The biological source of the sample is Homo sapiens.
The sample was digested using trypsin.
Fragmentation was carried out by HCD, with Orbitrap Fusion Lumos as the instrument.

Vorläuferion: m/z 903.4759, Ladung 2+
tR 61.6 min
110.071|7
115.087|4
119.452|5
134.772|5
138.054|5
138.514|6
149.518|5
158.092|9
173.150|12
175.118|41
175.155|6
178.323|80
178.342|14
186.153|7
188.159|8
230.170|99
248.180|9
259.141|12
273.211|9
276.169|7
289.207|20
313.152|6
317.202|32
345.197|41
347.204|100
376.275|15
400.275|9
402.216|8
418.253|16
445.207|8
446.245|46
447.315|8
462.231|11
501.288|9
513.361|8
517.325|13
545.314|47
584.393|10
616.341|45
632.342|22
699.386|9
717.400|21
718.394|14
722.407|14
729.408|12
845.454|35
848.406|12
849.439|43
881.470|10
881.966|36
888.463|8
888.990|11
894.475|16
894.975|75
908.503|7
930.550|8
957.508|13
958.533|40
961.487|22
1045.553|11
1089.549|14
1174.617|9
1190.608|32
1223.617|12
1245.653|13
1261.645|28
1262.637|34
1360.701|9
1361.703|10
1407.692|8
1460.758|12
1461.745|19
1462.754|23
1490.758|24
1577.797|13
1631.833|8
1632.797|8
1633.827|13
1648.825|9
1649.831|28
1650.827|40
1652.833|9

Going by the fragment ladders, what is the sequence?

For precursor m/z 903.4759 and charge 2+: neutral mass 1804.937 Da.

The y ions, taken from the C-terminus, build up from water plus a proton (19.018):
y1 175.118: +156.100 = R
y2 276.169: +101.051 = T
y3 347.204: +71.035 = A
y4 462.231: +115.027 = D
y6 632.342: +170.111 = a gap consistent with A + V, or G + L/I
y8 848.406: +216.064 = a gap consistent with D + T, or E + S
y9 961.487: +113.081 = L/I
y10 1089.549: +128.062 = Q
y11 1190.608: +101.059 = T
y12 1261.645: +71.037 = A
y13 1360.701: +99.056 = V
y14 1461.745: +101.044 = T
The whole peptide (MH+) lies 344.20 above the last y ion, matching D with the terminal +229.16

b series, N-terminal residue first, counted from a proton (1.007):
b1 345.197: +344.190 = D with the terminal +229.16
b2 446.245: +101.048 = T
b3 545.314: +99.069 = V
b4 616.341: +71.027 = A
b5 717.400: +101.059 = T
b6 845.454: +128.054 = Q
b7 958.533: +113.079 = L/I
b8 1045.553: +87.020 = S
b? 1631.833: +586.280 = a gap (residues unknown)
Gap from the last b ion to MH+ - H2O: 156.10 = R

From b 1045.553, y 632.342 and the neutral mass: 129.06 = E

From these steps alone: (+229.16)-DTVATQLSE{170.111}DATR. Mass does not tell L from I, so L stands for either.

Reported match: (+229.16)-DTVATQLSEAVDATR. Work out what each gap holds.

AV weighs 170.106, for the gap of 170.111.
The whole peptide comes to 1804.937 Da, against 1804.937 measured.

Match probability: 99%
Fragment matches:
y(1)-17: 158.092
y(1): 175.118
intact tag: 230.170
y(2)-17: 259.141
y(2): 276.169
a(1): 317.202
b(1): 345.197
y(3): 347.204
a(2): 418.253
y(4)-17: 445.207
b(2): 446.245
y(4): 462.231
a(3): 517.325
b(3): 545.314
b(4): 616.341
y(6): 632.342
b(5)-18: 699.386
b(5): 717.400
b(6): 845.454
y(8): 848.406
precursor-18^2: 894.475
precursor-17^2: 894.975
a(7): 930.550
b(7): 958.533
y(9): 961.487
b(8): 1045.553
y(10): 1089.549
b(9): 1174.617
y(11): 1190.608
b(10): 1245.653
y(12): 1261.645
y(13): 1360.701
y(13) M+1: 1361.703
y(14): 1461.745
y(14) M+1: 1462.754
b(14): 1631.833
Likely interfering peptide: (+229.16)-GILAADESVGSMAK(+229.16) (2+, m/z 904.00): y(1) 376.275, b(2) 400.275, y(2) 447.315, b(3) 513.361, b(4) 584.393, y(5) 722.407, y(7) 908.503, y(10) 1223.617